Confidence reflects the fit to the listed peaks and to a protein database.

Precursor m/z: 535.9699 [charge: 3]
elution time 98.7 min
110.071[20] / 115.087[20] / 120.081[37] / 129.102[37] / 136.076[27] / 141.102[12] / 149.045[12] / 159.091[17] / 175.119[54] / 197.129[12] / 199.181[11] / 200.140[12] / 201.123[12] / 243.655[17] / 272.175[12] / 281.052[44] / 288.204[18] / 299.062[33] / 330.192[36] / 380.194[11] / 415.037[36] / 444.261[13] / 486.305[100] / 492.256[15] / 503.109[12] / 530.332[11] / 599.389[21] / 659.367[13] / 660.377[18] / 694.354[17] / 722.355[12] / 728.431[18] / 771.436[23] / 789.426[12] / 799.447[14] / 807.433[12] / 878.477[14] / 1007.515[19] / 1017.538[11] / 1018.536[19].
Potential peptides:
#1 LEHLGGSLAELPTIR - confident
Modified residues: none
Chemical formula: C71H120N20O22
Theoretical neutral mass: 1604.8886 Da
Intensity explained: 39%
Bonds covered: 8 of 14
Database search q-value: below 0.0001
Taxon: Mycobacterium tuberculosis
Observed mass: 1604.888 Da
Annotation: 175.12 [y1 +R]; 288.20 [y2 +I]; 486.31 [y4 +PT]; 243.66 [y4(2+)]; 599.39 [y5 +L]; 728.43 [y6 +E]; 380.19 [b3 +LEH]; 694.35 [b7]; 807.43 [b8 +L]; 878.48 [b9 +A]; 1007.52 [b10 +E]; 789.43 [b8-18]; 110.07 [imm(H)]

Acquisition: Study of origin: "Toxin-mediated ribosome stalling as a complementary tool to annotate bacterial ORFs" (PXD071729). Derived from Mycobacterium tuberculosis H37Rv. The digest was prepared with trypsin. Mass spectrometer used: Orbitrap Eclipse.